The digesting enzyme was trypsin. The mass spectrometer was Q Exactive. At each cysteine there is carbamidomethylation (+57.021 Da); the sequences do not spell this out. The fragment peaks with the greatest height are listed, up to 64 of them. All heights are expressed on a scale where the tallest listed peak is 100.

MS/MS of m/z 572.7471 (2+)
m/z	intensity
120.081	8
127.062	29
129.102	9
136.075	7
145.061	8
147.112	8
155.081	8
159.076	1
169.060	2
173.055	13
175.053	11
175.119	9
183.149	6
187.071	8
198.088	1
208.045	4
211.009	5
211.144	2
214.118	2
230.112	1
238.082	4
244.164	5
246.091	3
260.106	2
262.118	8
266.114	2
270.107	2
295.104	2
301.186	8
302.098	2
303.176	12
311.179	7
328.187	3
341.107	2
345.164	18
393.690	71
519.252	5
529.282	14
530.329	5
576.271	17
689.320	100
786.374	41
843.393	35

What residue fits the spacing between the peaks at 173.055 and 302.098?
The distance between the peaks is 129.043, which fits the residue mass of glutamate (E), 129.043.

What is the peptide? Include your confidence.
GDEGPP[Oxidation]GSEGAR (0.90)

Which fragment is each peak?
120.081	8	?
127.062	29	?
129.102	9	?
136.075	7	?
145.061	8	a2+
147.112	8	?
155.081	8	internal GP
159.076	1	internal EG-CO
169.060	2	internal EG-H2O
173.055	13	b2+
175.053	11	?
175.119	9	y1+
183.149	6	?
187.071	8	internal EG
198.088	1	?
208.045	4	?
211.009	5	?
211.144	2	?
214.118	2	?
230.112	1	?
238.082	4	?
244.164	5	?
246.091	3	?
260.106	2	?
262.118	8	?
266.114	2	?
270.107	2	?
295.104	2	?
301.186	8	?
302.098	2	b3+
303.176	12	y3+
311.179	7	?
328.187	3	?
341.107	2	b4-H2O+
345.164	18	y7++
393.690	71	y8++
519.252	5	y5+
529.282	14	?
530.329	5	?
576.271	17	y6+
689.320	100	y7+
786.374	41	y8+
843.393	35	y9+